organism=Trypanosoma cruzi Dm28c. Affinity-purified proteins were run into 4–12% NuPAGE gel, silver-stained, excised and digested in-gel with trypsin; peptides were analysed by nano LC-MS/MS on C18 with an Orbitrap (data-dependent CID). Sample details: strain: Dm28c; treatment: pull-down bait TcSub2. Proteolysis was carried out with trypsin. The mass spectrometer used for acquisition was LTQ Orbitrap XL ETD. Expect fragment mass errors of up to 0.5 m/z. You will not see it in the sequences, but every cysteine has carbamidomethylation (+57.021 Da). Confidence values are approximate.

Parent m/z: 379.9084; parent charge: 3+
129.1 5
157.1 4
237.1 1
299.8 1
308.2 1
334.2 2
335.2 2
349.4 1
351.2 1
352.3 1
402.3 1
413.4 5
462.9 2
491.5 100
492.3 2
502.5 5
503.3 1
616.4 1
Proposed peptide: GVGVIVNKPVR
Match confidence: 0.90
Modified residues: none; Molecular formula: C51H92N16O13; Calculated mass: 1136.7030 Da; Mass error: +0.3 ppm; Cleavages seen: 2 of 10; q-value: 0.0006; Neutral mass: 1136.703 Da; Residues the ladder does not order: G1-V2, G3-V4, I5-R11
Peak annotations: {"129.1": "a2", "413.4": "y7 2+", "491.5": "y9 2+"}